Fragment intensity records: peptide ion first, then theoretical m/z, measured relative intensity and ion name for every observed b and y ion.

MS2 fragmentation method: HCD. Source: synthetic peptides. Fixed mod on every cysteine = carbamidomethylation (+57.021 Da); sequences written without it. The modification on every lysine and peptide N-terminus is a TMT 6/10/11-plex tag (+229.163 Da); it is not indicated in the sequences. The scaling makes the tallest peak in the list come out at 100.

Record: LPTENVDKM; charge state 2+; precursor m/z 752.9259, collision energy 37
343.254:90 b(1)
440.307:2 b(2)
507.316:78 y(2)
541.355:4 b(3)
581.802:4 y(8) 2+
622.343:28 y(3)
670.397:11 b(4)
678.400:3 b(8) 2+
721.412:15 y(4)
784.440:12 b(5)
835.455:22 y(5)
883.509:6 b(6)
964.497:12 y(6)
998.536:23 b(7)
1065.545:12 y(7)
1162.598:100 y(8)

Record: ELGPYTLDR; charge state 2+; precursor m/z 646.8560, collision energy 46
175.119:100 y(1)
290.146:15 y(2)
334.174:3 y(5) 2+
359.213:73 b(1)
403.230:12 y(3)
472.297:27 b(2)
504.278:9 y(4)
529.318:93 b(3)
626.371:6 b(4)
667.341:2 y(5)
764.394:4 y(6)
789.434:14 b(5)
821.415:7 y(7)
890.482:4 b(6)
934.499:8 y(8)

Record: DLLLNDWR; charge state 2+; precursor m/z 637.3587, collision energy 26
175.119:3 y(1)
345.197:4 b(1)
361.198:100 y(2)
458.281:2 b(2)
571.365:4 b(3)
684.449:3 b(4)
703.352:1 y(5)
798.492:2 b(5)
816.436:1 y(6)
913.519:91 b(6)
929.520:3 y(7)
1099.599:2 b(7)

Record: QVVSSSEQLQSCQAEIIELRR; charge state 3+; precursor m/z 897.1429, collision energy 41
175.119:91 y(1)
222.656:8 y(3) 2+
287.177:3 y(4) 2+
331.220:5 y(2)
343.719:4 y(5) 2+
358.229:100 b(1)
400.261:5 y(6) 2+
444.304:16 y(3)
457.297:93 b(2)
500.301:2 y(8) 2+
556.366:71 b(3)
573.347:4 y(4)
643.398:48 b(4)
686.431:4 y(5)
687.862:3 y(11) 2+
730.430:29 b(5)
808.433:4 y(13) 2+
817.462:26 b(6)
946.504:39 b(7)
999.595:4 y(8)
1074.563:26 b(8)
1187.647:5 b(9)
1315.706:4 b(10)
1374.716:2 y(11)

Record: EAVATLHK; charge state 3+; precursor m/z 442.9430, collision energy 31
257.171:100 y(2) 2+
313.713:12 y(3) 2+
376.276:89 y(1)
430.250:17 b(2)
513.335:94 y(2)
529.318:38 b(3)
600.355:52 b(4)
626.419:10 y(3)
701.403:64 b(5)
814.487:18 b(6)

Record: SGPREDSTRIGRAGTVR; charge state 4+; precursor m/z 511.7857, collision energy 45
175.119:100 y(1)
274.187:9 y(2)
314.192:16 b(4) 2+
317.202:21 b(1)
330.201:5 y(6) 2+
358.712:9 y(7) 2+
362.888:4 y(10) 3+
374.224:87 b(2)
375.235:19 y(3)
378.714:7 b(5) 2+
391.899:21 y(11) 3+
405.881:5 b(9) 3+
415.254:16 y(8) 2+
430.241:4 y(12) 3+
432.257:22 y(4)
436.227:62 b(6) 2+
473.255:4 y(13) 3+
479.743:7 b(7) 2+
503.294:65 y(5)
530.267:9 b(8) 2+
538.295:3 b(13) 3+
557.640:5 y(15) 3+
576.647:12 y(16) 3+
624.008:16 b(16) 3+
693.370:7 b(11) 2+
835.450:4 b(14) 2+
871.447:5 b(6)

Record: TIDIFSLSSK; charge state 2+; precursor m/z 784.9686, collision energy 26
331.218:19 b(1)
376.276:7 y(1)
444.302:18 b(2)
463.308:6 y(2)
550.340:32 y(3)
559.329:100 b(3)
663.424:14 y(4)
672.413:26 b(4)
750.456:38 y(5)
819.481:24 b(5)
897.524:28 y(6)
906.513:6 b(6)
1010.608:76 y(7)
1019.597:13 b(7)
1106.630:12 b(8)
1125.635:21 y(8)
1238.719:18 y(9)